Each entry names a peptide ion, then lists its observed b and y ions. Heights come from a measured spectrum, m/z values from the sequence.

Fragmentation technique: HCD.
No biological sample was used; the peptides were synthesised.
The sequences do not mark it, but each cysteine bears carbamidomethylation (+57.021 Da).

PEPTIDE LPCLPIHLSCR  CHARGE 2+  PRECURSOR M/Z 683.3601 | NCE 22
175.119  4 "y1"; 211.144  9 "b2"; 371.175  27 "b3"; 422.182  9 "y3"; 441.734  3 "y7 2+"; 484.259  49 "b4"; 535.266  10 "y4"; 578.292  36 "y9 2+"; 626.818  73 "y10 2+"; 672.325  14 "y5";
694.396  5 "b6"; 831.455  4 "b7"; 882.461  100 "y7"; 944.539  5 "b8"; 995.545  10 "y8"; 1155.576  16 "y9"

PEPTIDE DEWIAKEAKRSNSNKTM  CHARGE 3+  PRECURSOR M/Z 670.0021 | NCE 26
150.058  15 "y1"; 245.077  20 "b2"; 251.106  52 "y2"; 379.201  4 "y3"; 431.156  37 "b3"; 469.230  3 "y8 2+"; 533.277  3 "y9 2+"; 544.240  9 "b4"; 568.796  9 "y10 2+"; 614.328  40 "b10 2+";
615.277  5 "b5"; 633.317  16 "y11 2+"; 697.364  26 "y12 2+"; 732.883  75 "y13 2+"; 758.381  3 "b13 2+"; 789.425  57 "y14 2+"; 815.403  12 "b14 2+"; 879.450  100 "b15 2+"; 882.465  26 "y15 2+"; 929.974  5 "b16 2+"

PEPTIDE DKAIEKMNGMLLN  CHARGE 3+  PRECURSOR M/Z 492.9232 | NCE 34
133.061  100 "y1"; 244.129  10 "b2"; 246.145  7 "y2"; 279.150  1 "b5 2+"; 315.166  7 "b3"; 428.250  8 "b4"; 494.250  4 "b9 2+"; 557.293  6 "b5"; 559.770  5 "b10 2+"; 617.320  2 "y11 2+";
685.388  3 "b6"; 816.428  1 "b7"; 1118.533  4 "b10"; 1231.617  2 "b11"

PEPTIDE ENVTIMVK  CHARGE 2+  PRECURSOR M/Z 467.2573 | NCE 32
147.113  41 "y1"; 244.093  25 "b2"; 246.181  44 "y2"; 343.161  2 "b3"; 345.715  2 "y6 2+"; 377.222  68 "y3"; 402.736  1 "y7 2+"; 444.209  1 "b4"; 490.306  60 "y4"; 557.293  1 "b5";
591.353  100 "y5"; 690.422  32 "y6"; 804.465  7 "y7"

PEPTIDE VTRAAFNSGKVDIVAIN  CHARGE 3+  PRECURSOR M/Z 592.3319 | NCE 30
133.061  100 "y1"; 201.123  13 "b2"; 246.145  23 "y2"; 499.299  10 "b5"; 566.317  5 "b11 2+"; 623.831  24 "b12 2+"; 646.367  9 "b6"; 680.373  26 "b13 2+"; 729.907  30 "b14 2+"; 743.430  5 "y7";
760.410  10 "b7"; 765.425  34 "b15 2+"; 821.967  7 "b16 2+"; 847.442  12 "b8"; 904.464  7 "b9"; 1032.558  4 "b10"; 1131.627  5 "b11"

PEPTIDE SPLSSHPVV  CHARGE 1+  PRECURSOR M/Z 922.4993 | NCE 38
185.092  41 "b2"; 217.155  10 "y2"; 298.176  100 "b3"; 314.207  56 "y3"; 385.208  51 "b4"; 451.266  18 "y4"; 472.240  18 "b5"; 609.299  27 "b6"; 625.330  6 "y6"; 706.352  10 "b7";
805.420  8 "b8"